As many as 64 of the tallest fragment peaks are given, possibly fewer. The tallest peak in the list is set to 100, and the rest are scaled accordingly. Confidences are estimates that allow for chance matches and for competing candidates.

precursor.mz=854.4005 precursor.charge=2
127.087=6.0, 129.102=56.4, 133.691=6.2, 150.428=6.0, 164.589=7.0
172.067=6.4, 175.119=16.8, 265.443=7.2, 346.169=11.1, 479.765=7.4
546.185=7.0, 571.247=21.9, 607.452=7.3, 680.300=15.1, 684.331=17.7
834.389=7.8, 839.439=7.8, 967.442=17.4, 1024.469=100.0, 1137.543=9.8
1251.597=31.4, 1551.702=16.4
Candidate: [Carbamidomethyl]-VGDQNLGSSLNFEDR (55%) / VGD[Carbamidomethyl]QNLGSSLNFEDR (20%) / none of these (25%)
Same sequence; the site is what is uncertain.
Neutral mass: 1706.786 Da
Peaks accounted for (top candidate): a1 = 129.10, y1 = 175.12, b5 = 571.25, y5 = 680.30, b6 = 684.33, y8 = 967.44, y9 = 1024.47, y10 = 1137.54, y11 = 1251.60, y14 = 1551.70

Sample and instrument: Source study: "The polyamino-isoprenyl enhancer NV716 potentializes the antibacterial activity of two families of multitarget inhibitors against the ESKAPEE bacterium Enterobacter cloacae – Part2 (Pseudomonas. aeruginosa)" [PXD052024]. The sample was taken from Pseudomonas aeruginosa BWHPSA046. Sample conditions: strain: PAO1; material: total cell lysate; extract: streptavidin enrichment of desthiobiotin-clicked proteins. Proteolytic enzyme: trypsin. The spectra were recorded on Q Exactive Plus. Peaks come from MaxQuant's processed lists, in which most multiply charged fragments are given as 1+.